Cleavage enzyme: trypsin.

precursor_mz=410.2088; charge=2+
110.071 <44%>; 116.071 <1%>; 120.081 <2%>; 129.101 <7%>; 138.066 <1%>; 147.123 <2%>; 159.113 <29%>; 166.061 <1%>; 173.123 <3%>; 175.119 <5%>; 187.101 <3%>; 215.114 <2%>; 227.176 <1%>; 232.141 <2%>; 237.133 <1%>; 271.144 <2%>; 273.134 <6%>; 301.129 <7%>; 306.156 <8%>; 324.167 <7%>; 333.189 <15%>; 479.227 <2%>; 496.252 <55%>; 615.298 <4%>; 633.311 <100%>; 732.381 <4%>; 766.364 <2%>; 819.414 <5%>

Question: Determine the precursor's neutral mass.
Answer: 818.403 Da, where the mass equals 2 times (m/z − 1.00728).

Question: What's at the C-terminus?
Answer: Arginine [R].

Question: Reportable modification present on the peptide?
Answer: Negative.

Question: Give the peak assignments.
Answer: imm(H) 110.071, a2 159.113, y1 175.119, y2-17 215.114, y2 232.141, int(VH) 237.133, int(HY-28) 273.134, int(HY) 301.129, b3-18 306.156, b3 324.167, y3 333.189, y4-17 479.227, y4 496.252, y5-18 615.298, y5 633.311, y6 732.381, parent 819.414

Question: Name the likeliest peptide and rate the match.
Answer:
1. SVHYTGR (0.99)

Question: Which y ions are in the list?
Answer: y1, y2, y3, y4, y5 and y6.

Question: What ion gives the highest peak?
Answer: Peak m/z 633.311 -> y5: the last 5 residues (HYTGR), charge 1+.